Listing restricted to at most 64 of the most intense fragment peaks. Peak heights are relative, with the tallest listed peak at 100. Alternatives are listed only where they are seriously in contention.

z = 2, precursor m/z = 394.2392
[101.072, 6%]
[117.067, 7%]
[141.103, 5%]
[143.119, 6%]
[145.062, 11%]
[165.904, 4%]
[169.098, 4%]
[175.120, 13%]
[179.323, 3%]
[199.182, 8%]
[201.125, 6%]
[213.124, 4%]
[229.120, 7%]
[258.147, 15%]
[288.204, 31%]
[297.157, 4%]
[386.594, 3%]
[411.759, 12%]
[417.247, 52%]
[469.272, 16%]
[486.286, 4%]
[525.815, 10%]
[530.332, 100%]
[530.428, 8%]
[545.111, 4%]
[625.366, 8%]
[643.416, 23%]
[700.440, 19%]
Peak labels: 530.332 is y4; 417.247 is y3; 288.204 is y2; 643.416 is y5; 700.440 is y6; 258.147 is b3; 175.120 is y1; 145.062 is b2; 117.067 is a2
Possible identities:
* SGLLELR, confident
Molecular formula: C34H62N10O11 | Calculated mass: 786.4600 Da | Precursor mass error: +4.9 ppm | Share of listed intensity explained: 69% | Cleavages seen: 6 of 6 | Precursor neutral mass: 786.464 Da

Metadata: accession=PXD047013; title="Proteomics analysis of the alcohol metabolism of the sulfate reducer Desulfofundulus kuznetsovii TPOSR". The biological material was derived from Desulfofundulus sp. TPOSR. Sample details: strain: TPOSR (DSM 110707); genome: GCF_011393055.1; material: cells; treatment: methanol (20 mM) as electron donor; time: mid-exponential phase. The proteins were cleaved with trypsin. The fragmentation method was HCD, and the measurements were made on Orbitrap Exploris 480.